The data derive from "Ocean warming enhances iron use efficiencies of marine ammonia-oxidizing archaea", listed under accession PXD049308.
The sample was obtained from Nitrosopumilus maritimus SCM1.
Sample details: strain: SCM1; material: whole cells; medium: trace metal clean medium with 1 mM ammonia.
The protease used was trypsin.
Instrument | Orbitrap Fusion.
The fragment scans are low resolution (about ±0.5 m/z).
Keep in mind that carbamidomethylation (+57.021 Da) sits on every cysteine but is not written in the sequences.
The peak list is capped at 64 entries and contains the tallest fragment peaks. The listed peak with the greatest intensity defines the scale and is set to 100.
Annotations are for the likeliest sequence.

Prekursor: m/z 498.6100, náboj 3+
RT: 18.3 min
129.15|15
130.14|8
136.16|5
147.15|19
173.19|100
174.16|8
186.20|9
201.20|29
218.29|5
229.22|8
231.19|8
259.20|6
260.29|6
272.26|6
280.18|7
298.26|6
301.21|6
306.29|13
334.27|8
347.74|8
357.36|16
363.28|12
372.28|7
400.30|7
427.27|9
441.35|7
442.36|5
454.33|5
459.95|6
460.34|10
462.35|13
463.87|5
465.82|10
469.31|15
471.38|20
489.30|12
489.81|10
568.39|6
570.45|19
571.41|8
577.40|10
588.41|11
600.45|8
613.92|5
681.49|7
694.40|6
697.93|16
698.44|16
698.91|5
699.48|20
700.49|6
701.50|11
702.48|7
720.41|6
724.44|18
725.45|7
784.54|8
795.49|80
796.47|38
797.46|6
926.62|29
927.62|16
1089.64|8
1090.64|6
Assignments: y1 +K = 147.15 | y2 +I = 260.29 | y4 +EA = 460.34 | y5 +Q = 588.41 | y6 +I = 701.50 | y8 +PQ = 926.62 | y8(2+) = 463.87 | y9 +Y = 1089.64 | y10(2+) +H = 613.92 | y12(2+) +PA = 697.93 | y12(3+) = 465.82 | b5 = 568.39 | y1-18 = 129.15 | y5-18 = 570.45 | imm Y = 136.16 | y8 M+1 = 927.62 | y9 M+1 = 1090.64
Interpretation: VPAHYPQIQEAIK - 0.99
Modified residues: none
Molecular formula: C69H108N18O19
Calculated mass: 1492.8038 Da
Share of listed intensity explained: 24%
Bonds covered: 9 of 12
From protein: Transcription termination factor FttA (fttA, A9A2U6)
Protein positions: 632-644